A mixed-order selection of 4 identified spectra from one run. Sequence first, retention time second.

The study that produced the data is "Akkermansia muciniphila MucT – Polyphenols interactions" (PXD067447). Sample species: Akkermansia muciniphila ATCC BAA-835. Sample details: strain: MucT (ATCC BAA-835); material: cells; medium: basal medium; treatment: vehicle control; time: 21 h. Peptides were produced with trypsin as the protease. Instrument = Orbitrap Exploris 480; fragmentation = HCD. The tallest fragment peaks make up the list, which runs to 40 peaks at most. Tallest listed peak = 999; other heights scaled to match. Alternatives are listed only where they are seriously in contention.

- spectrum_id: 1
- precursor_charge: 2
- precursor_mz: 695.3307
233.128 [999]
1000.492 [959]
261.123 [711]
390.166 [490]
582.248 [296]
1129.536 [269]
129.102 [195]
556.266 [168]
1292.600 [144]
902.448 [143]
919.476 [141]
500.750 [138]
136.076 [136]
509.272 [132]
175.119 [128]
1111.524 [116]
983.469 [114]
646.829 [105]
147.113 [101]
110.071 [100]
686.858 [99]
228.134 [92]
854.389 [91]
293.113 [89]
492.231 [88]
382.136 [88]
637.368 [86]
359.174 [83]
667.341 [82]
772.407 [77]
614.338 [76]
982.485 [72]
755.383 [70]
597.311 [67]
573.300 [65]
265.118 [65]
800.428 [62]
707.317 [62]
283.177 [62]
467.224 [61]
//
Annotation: 129.10 [y1-H2O]; 136.08 [immonium Y]; 147.11 [y1]; 233.13 [a2]; 261.12 [b2]; 265.12 [int(YE-CO)]; 293.11 [int(YE)]; 390.17 [b3]; 492.23 [int(PCYK)]; 500.75 [y8²⁺]; 509.27 [y4]; 556.27 [y9-H2O²⁺]; 637.37 [y5]; 707.32 [int(PCYKNT)]; 800.43 [y6]; 982.49 [y8-H2O]; 983.47 [y8-NH3]; 1000.49 [y8]; 1111.52 [y9-H2O]; 1129.54 [y9]; 1292.60 [y10]
Match: PYEPCYKNTFK
Reliability: 99%
Retention time: 23.6 min

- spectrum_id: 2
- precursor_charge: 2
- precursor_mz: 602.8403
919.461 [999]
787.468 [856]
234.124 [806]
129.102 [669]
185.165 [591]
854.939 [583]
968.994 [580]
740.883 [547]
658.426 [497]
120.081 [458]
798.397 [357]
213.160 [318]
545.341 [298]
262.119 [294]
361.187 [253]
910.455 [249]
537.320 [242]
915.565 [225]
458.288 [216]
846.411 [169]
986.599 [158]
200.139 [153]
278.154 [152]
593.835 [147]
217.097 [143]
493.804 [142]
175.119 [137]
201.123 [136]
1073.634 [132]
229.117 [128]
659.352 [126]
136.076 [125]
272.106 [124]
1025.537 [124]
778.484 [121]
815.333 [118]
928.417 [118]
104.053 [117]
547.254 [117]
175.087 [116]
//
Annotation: 104.05 [immonium M]; 175.12 [y1]; 262.12 [a3]; 272.11 [b3-H2O]; 458.29 [y8²⁺]; 493.80 [y9²⁺]; 537.32 [y10²⁺]; 545.34 [y5]; 547.25 [b5]; 593.84 [parent-H2O²⁺]; 658.43 [y6]; 787.47 [y7]; 915.57 [y8]; 986.60 [y9]; 1073.63 [y10]
Match: MSAKELSALVR
Reliability: 99%
Retention time: 27.2 min

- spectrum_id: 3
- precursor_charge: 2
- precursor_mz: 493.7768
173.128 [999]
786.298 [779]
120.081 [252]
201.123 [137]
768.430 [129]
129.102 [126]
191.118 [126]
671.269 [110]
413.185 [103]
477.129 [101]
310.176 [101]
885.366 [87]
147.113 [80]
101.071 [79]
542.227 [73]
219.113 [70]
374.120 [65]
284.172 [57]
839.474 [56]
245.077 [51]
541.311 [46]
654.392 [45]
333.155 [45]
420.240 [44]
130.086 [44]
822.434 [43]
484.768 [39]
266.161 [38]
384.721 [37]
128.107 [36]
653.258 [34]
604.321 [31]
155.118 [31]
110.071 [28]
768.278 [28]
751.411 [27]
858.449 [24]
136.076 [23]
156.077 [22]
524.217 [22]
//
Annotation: 110.07 [immonium H]; 120.08 [immonium F]; 129.10 [y1-H2O]; 130.09 [y1-NH3]; 147.11 [y1]; 191.12 [a2]; 219.11 [b2]; 266.16 [y2-H2O]; 284.17 [y2]; 333.16 [b3]; 384.72 [y6²⁺]; 420.24 [y7²⁺]; 484.77 [parent-H2O²⁺]; 541.31 [y4]; 654.39 [y5]; 751.41 [y6-NH3]; 768.43 [y6]; 839.47 [y7]
Match: FANLEKHK
Reliability: 99%
Retention time: 11.6 min

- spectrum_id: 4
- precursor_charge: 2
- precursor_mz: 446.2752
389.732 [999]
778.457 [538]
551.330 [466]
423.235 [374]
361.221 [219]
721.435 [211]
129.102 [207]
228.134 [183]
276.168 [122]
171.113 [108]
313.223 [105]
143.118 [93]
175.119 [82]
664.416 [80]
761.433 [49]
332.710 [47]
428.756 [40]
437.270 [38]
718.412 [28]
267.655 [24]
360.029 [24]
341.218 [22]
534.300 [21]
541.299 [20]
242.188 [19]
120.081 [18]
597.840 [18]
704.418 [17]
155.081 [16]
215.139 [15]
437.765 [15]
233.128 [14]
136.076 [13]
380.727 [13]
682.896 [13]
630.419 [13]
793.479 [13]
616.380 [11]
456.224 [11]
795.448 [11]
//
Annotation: 120.08 [immonium F]; 143.12 [a2]; 171.11 [b2]; 175.12 [y1]; 228.13 [b3]; 242.19 [int(LK)]; 267.66 [y4-NH3²⁺]; 276.17 [y2]; 313.22 [a4]; 332.71 [y5²⁺]; 341.22 [b4]; 361.22 [y6²⁺]; 380.73 [y7-H2O²⁺]; 389.73 [y7²⁺]; 423.24 [y3]; 437.27 [parent-H2O²⁺]; 437.77 [parent-NH3²⁺]; 534.30 [y4-NH3]; 551.33 [y4]; 616.38 [b6]; 664.42 [y5]; 721.44 [y6]; 761.43 [y7-NH3]; 778.46 [y7]
Match: LGGLKFTR
Reliability: 99%
Retention time: 32.4 min